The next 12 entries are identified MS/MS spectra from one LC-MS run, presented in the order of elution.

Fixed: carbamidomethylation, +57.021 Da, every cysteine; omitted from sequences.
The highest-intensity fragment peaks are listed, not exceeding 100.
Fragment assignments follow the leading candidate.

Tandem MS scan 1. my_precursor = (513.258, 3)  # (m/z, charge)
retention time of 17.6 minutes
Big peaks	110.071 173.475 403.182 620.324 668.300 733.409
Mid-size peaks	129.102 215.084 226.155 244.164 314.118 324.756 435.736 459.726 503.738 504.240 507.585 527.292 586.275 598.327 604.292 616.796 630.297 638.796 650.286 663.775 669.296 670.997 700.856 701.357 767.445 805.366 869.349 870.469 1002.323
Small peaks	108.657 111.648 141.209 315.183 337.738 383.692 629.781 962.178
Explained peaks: 668.30 b7; 620.32 y6; 733.41 y7; 403.18 b8^2; 110.07 imm(H); 459.73 b9^2; 701.36 y14^2+i; 700.86 y14^2; 435.74 y8^2; 638.80 b13-H2O^2; 244.16 y2; 870.47 y8; 650.29 b7-H2O; 805.37 b8; 507.59 parent-NH3^3; 226.16 y2-H2O; 604.29 b12^2; 129.10 y1-H2O
Leading candidate: HGDLSSAHLSTTSPK
Confidence: probable, 90%
Share of listed intensity explained: 60%
Cleavages seen: 6 of 14
Source protein: V-type proton ATPase catalytic subunit A (vma1, B6JY11)
Organism: Schizosaccharomyces japonicus
Order not shown by the fragments: G2-A7, S10-T12, P14-K15

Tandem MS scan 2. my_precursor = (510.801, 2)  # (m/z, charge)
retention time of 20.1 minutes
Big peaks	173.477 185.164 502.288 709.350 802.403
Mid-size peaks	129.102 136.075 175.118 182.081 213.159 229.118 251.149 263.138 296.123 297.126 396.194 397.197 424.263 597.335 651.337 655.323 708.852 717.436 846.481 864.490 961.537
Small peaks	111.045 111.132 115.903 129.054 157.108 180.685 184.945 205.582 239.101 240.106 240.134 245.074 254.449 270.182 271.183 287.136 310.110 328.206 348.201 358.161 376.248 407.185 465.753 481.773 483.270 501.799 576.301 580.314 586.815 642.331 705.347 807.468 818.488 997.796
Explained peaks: 502.29 parent-NH3^2; 846.48 b8; 864.49 y8; 175.12 y1; 597.34 y5; 717.44 b7; 424.26 b4; 807.47 y7; 818.49 a8; 501.80 parent-H2O^2; 157.11 y1-H2O; 287.14 y2-NH3
Leading candidate: RGPLPPVER
Confidence: probable, 85%
Share of listed intensity explained: 26%
Cleavages seen: 5 of 8
Source protein: Transaltion initiation factor (sce3, B6K480)
Organism: Schizosaccharomyces japonicus
Order not shown by the fragments: P3-L4, P5-V7

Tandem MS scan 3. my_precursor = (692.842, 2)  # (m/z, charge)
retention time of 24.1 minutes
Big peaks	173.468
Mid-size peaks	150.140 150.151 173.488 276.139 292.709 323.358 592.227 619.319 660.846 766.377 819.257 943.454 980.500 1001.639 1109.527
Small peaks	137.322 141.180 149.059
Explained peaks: 1109.53 b10; 660.85 parent-CH4SO^2; 766.38 y7; 980.50 y9; 619.32 b5; 276.14 b2
Leading candidate: M[+15.9949]KETIGNAFTEK
Confidence: probable, 90%
Share of listed intensity explained: 35%
Cleavages seen: 4 of 11
Source protein: Translation initiation factor eIF4G (tif471, B6JZC5)
Organism: Schizosaccharomyces japonicus
Order not shown by the fragments: M1-K2, T4-I5, G6-T10, E11-K12

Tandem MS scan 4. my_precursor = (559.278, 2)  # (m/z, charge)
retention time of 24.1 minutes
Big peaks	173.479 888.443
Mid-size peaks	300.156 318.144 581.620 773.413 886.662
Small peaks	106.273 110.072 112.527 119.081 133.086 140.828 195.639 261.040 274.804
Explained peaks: 888.44 y7; 773.41 y6
Leading candidate: TQDDELLQR
Confidence: probable, 90%
Share of listed intensity explained: 32%
Cleavages seen: 2 of 8
Source protein: Aminopeptidase (ape2, B6JXP0)
Organism: Schizosaccharomyces japonicus
Order not shown by the fragments: T1-Q2, D4-R9

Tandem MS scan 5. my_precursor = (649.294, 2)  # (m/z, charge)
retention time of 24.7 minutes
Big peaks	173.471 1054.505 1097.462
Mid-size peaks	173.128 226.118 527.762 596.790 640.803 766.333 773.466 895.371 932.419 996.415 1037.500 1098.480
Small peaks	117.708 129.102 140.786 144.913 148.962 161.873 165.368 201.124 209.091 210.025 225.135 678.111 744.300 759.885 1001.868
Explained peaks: 1097.46 y9; 996.42 y8; 173.13 a2; 895.37 y7; 766.33 y6; 932.42 y8-CH4SO; 201.12 b2; 129.10 y1-H2O
Leading candidate: SLTTEEM[+15.9949]DDLK
Confidence: probable, 85%
Share of listed intensity explained: 33%
Cleavages seen: 4 of 10
Source protein: Mismatch-binding protein cmb1 (SJAG_02557, B6K0K1)
Organism: Schizosaccharomyces japonicus
Order not shown by the fragments: S1-L2, E6-K11

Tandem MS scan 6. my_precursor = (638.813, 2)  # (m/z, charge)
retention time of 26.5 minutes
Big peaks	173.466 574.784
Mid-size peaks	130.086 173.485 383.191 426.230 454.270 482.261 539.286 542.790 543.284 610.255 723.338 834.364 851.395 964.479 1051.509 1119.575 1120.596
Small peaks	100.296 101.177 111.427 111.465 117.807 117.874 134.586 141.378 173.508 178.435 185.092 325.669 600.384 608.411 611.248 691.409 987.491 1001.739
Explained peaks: 574.78 y10^2; 610.26 y5; 723.34 y6; 851.40 y7; 1051.51 y9; 834.36 y7-NH3; 426.23 b5; 964.48 y8; 542.79 y10-CH4SO^2; 130.09 y1-NH3
Leading candidate: GAPSLQLSDNM[+15.9949]K
Confidence: confident, 99%
Share of listed intensity explained: 42%
Cleavages seen: 6 of 11
Source protein: RNA-binding protein Cip2 (cip2, B6JVZ8)
Organism: Schizosaccharomyces japonicus
Order not shown by the fragments: G1-A2, S8-K12

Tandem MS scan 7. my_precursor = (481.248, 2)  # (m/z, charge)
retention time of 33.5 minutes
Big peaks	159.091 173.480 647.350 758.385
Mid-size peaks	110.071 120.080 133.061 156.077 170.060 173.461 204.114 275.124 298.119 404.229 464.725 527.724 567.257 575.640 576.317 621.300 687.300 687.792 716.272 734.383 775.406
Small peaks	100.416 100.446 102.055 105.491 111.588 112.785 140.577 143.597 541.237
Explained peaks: 647.35 y6; 758.39 y7-NH3; 159.09 imm(W); 775.41 y7; 576.32 y5; 298.12 b2-NH3; 404.23 y3; 541.24 b5-NH3
Leading candidate: WQATAWAK
Confidence: probable, 90%
Share of listed intensity explained: 35%
Cleavages seen: 4 of 7
Source protein: 60S ribosomal protein L14 (rpl14b, B6K1G2)
Organism: Schizosaccharomyces japonicus
Order not shown by the fragments: T4-A5, W6-K8

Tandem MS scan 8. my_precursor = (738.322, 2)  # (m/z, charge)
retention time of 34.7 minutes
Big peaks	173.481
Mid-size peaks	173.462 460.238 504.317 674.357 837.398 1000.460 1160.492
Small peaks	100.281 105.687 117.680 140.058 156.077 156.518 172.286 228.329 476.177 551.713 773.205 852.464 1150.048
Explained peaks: 1160.49 y9; 1000.46 y8; 837.40 y7; 460.24 y4; 476.18 b4
Leading candidate: DSICYYVDSPEK
Confidence: probable, 90%
Share of listed intensity explained: 34%
Cleavages seen: 4 of 11
Source protein: hydroxyacylglutathione hydrolase (glo2, B6JYD6)
Organism: Schizosaccharomyces japonicus
Order not shown by the fragments: D1-I3, Y6-D8, S9-K12

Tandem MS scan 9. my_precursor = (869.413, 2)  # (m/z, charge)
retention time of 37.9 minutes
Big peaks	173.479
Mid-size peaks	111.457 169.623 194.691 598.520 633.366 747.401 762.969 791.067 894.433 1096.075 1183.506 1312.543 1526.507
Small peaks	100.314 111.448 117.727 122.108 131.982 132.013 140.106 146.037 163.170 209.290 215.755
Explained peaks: 633.37 y5; 1312.54 y10; 1183.51 y9; 894.43 y7; 747.40 y6
Leading candidate: IAIQECEM[+15.9949]NPEFIK
Confidence: probable, 90%
Share of listed intensity explained: 31%
Cleavages seen: 5 of 13
Source protein: tRNA (Guanine-N2-)-methyltransferase regulatory subunit Trm112 (trm112, B6K814)
Organism: Schizosaccharomyces japonicus
Order not shown by the fragments: I1-Q4, C6-E7, P10-K14

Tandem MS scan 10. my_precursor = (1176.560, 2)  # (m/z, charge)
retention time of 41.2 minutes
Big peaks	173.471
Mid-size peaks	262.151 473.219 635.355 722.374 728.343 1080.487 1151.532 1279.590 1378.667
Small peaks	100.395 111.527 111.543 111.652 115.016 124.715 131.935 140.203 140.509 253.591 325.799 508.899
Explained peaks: 635.36 y5; 728.34 b8-H2O; 1151.53 y10; 473.22 b5; 1279.59 y11; 1080.49 y9; 262.15 y2; 722.37 y6; 1378.67 y12
Leading candidate: AACVASSVVEVQANDESPYLSR
Confidence: probable, 90%
Share of listed intensity explained: 48%
Cleavages seen: 8 of 21
Source protein: RNA-binding protein (slr1, B6JXA2)
Organism: Schizosaccharomyces japonicus
Order not shown by the fragments: A1-A5, S6-E10, N14-E16, P18-L20, S21-R22

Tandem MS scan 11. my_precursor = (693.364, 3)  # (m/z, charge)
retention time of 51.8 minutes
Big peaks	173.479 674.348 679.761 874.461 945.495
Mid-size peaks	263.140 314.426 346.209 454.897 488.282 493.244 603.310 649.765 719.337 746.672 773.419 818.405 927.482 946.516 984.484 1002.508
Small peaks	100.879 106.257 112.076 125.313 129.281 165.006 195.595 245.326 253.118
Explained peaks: 674.35 y7; 874.46 y9; 945.50 y10; 773.42 y8; 818.41 b7; 603.31 y6; 719.34 b6; 488.28 y5; 927.48 y10-H2O; 263.14 b2; 346.21 y3
Leading candidate: YVQEQAVTTIATVADAAAQK
Confidence: confident, 99%
Share of listed intensity explained: 50%
Cleavages seen: 10 of 19
Source protein: Karyopherin Sal3 (sal3, B6K319)
Organism: Schizosaccharomyces japonicus
Order not shown by the fragments: Y1-V2, Q3-A6, T8-I10, A18-K20

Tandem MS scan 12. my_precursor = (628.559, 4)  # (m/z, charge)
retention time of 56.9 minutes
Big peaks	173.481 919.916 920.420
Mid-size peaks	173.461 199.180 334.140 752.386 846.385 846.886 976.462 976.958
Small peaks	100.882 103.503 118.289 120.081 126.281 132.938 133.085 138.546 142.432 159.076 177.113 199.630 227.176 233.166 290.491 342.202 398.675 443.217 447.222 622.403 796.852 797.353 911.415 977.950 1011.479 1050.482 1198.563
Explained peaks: 920.42 y15^2+i; 919.92 y15^2; 752.39 y6; 976.96 y16^2+i; 199.18 a2; 846.89 y14^2+i; 334.14 internal DAF; 976.46 y16^2; 846.39 y14^2; 120.08 imm(F); 797.35 y13^2+i; 227.18 b2; 447.22 internal LDAF; 796.85 y13^2; 911.42 y15-NH3^2; 342.20 b3; 1011.48 y8
Leading candidate: LLDAFIFVEEHGEVCPANWHK
Confidence: probable, 90%
Share of listed intensity explained: 68%
Cleavages seen: 8 of 20
Source protein: thioredoxin-dependent peroxiredoxin (tpx1, B6K010)
Organism: Schizosaccharomyces japonicus
Order not shown by the fragments: A4-F5, E9-E13, V14-C15, P16-K21

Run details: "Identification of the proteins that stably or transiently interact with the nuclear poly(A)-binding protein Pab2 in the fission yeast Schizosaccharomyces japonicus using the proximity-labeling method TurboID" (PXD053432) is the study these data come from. Taxonomy: Schizosaccharomyces japonicus. Conditions of this sample: material: vegetative cells; genotype: Pab2-TurboID fusion; treatment: bait: Pab2-TurboID proximity labeling; extract: streptavidin enrichment of biotinylated proteins. The sample was digested using trypsin. Acquired on Orbitrap Fusion with HCD.